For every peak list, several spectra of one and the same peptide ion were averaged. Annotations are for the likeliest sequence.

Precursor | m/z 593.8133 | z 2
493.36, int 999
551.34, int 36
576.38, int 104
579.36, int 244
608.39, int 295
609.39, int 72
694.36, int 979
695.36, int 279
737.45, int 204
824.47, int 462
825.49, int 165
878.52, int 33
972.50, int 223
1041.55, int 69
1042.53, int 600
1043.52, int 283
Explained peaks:
493.36  y3 +TTK[+144.1021]
608.39  y4 +D
737.45  y5 +E
824.47  y6 +S
579.36  b4
694.36  b5 +D
878.52  b7-H2O
551.34  a4
609.39  y4 M+1
695.36  b5 M+1
825.49  y6 M+1
Likeliest peptide: [+144.1021]-AFSEDTTK[+144.1021] - 99%
Molecular formula: C46[13C]6H83N11[15N]2O18; Calculated mass: 1185.6121 Da; Cleavages seen: 4 of 7; From protein: Ferredoxin-dependent glutamate synthase 1, chloroplastic/mitochondrial (GLU1, Q9ZNZ7); Residues: 882-889; Protein's organism: Arabidopsis thaliana; Order taken from the database: A1-F2, T6-K8

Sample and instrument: Source species: Arabidopsis thaliana. Fragmentation technique: CID. Low-resolution MS/MS; allow 0.5 m/z on fragment masses.